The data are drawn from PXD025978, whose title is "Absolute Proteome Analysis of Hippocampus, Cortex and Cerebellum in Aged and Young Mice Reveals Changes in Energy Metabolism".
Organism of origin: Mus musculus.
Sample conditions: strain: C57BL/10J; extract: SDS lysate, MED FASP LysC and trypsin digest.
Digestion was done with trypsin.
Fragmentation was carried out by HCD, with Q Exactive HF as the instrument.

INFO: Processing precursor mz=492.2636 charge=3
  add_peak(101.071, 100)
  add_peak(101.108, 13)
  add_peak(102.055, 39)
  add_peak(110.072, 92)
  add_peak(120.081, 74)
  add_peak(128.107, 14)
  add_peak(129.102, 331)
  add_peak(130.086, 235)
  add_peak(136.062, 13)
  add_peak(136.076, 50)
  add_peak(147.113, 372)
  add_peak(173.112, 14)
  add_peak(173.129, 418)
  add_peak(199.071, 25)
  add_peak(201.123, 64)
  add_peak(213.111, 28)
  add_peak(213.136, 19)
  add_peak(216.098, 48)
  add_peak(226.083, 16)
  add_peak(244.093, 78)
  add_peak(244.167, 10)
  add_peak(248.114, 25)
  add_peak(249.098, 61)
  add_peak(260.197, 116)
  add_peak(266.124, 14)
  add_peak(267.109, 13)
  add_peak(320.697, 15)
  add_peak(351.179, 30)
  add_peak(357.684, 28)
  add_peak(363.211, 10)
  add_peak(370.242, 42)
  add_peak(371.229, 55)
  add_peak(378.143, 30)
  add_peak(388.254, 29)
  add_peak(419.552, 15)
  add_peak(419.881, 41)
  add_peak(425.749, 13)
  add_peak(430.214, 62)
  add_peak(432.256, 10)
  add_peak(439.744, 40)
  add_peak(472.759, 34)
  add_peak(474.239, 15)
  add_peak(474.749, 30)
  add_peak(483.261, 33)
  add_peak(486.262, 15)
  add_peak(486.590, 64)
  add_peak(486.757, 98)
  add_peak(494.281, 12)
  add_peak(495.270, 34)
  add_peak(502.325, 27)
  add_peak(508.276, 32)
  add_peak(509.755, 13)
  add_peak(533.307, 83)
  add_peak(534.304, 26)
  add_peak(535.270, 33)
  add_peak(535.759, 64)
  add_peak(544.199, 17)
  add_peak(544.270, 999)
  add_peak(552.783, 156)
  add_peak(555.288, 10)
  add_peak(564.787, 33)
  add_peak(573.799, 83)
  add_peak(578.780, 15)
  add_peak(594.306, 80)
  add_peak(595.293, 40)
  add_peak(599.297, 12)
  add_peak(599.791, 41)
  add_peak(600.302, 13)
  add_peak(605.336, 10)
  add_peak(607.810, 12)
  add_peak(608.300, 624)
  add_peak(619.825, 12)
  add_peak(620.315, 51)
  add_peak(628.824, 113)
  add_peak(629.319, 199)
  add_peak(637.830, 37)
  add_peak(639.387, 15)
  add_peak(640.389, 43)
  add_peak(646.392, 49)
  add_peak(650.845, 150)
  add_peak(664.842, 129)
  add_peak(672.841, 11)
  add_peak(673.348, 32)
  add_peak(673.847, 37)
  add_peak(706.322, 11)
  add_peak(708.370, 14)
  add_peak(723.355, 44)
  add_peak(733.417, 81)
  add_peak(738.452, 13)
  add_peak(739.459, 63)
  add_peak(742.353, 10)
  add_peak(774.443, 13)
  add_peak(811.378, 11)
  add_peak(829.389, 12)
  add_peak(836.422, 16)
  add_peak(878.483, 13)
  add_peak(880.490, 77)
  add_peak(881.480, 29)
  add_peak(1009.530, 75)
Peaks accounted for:
- 147.113: y1 +K
- 260.197: y2 +L
- 388.254: y3 +Q
- 774.443: y7
- 351.179: b5++
- 430.214: b7++ +SA
- 486.757: b8++ +L
- 544.270: b9++ +D
- 608.300: b10++ +Q
- 664.842: b11++ +L
- 129.102: y1-H2O
- 130.086: y1-NH3
- 371.229: y3-NH3
- 555.288: b4-NH3
- 535.270: b9-H2O++
- 535.759: b9-NH3++
- 599.297: b10-H2O++
- 599.791: b10-NH3++
- 486.262: prec-H2O+++
- 486.590: prec-NH3+++
- 216.098: int. DQ-CO
- 244.093: int. DQ
- 101.071: imm. Q
- 101.108: imm. K
- 102.055: imm. E
Plausible peptides:
* RQRMESALDQLK: 99%
Modifications: none; Chemical formula: C60H107N21O20S; Share of listed intensity explained: 53%; Bonds covered: 6 of 11; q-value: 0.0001; From protein: Transaldolase (Taldo1, Q93092); Residues: 8-19; Species: Mus musculus; Neutral mass: 1473.769 Da; Order not shown by the fragments: R1-E5, S6-A7